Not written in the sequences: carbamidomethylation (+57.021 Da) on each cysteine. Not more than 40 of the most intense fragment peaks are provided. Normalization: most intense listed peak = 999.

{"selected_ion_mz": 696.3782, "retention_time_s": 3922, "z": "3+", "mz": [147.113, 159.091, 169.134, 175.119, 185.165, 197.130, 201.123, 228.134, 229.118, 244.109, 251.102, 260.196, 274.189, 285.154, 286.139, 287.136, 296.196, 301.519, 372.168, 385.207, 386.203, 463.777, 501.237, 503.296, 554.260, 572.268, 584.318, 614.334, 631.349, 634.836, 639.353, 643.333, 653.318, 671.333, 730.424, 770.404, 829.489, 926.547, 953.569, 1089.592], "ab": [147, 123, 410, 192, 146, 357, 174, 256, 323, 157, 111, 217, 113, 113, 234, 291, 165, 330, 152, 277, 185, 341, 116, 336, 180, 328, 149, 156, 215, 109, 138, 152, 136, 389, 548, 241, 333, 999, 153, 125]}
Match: TGQVDAVVIDYPVVQGWLK, probability 99%
Explained intensity: 83%
Taxon: Streptomyces peucetius
Stretches of unproven order: T1-Q3, I9-D10, G16-W17
Interpreted peaks: 147.11 is y1+ +K; 260.20 is y2+ +L; 503.30 is y4+ +GW; 631.35 is y5+ +Q; 730.42 is y6+ +V; 829.49 is y7+ +V; 926.55 is y8+ +P; 463.78 is y8++; 1089.59 is y9+ +Y; 287.14 is b3+ +TGQ; 386.20 is b4+ +V; 501.24 is b5+ +D; 572.27 is b6+ +A; 671.33 is b7+ +V; 770.40 is b8+ +V; 614.33 is y5-NH3+; 554.26 is b6-H2O+; 653.32 is b7-H2O+; 169.13 is internal PV-CO; 197.13 is internal PV; 201.12 is internal ID-CO; 228.13 is internal QV; 229.12 is internal ID; 244.11 is internal GW; 285.15 is internal GQV; 286.14 is internal VDA; 296.20 is internal PVV; 372.17 is internal QGW; 385.21 is internal VDAV; 159.09 is Imm-W

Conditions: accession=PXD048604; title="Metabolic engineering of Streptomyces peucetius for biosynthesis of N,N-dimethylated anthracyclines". The sample was obtained from Streptomyces peucetius subsp. caesius. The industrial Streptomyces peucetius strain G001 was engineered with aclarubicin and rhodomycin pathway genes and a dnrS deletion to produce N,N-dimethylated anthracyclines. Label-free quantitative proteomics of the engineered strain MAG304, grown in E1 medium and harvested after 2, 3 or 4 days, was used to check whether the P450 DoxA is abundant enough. Protease used: trypsin. The peptide ions were fragmented by HCD; the mass spectrometer was Q Exactive HF.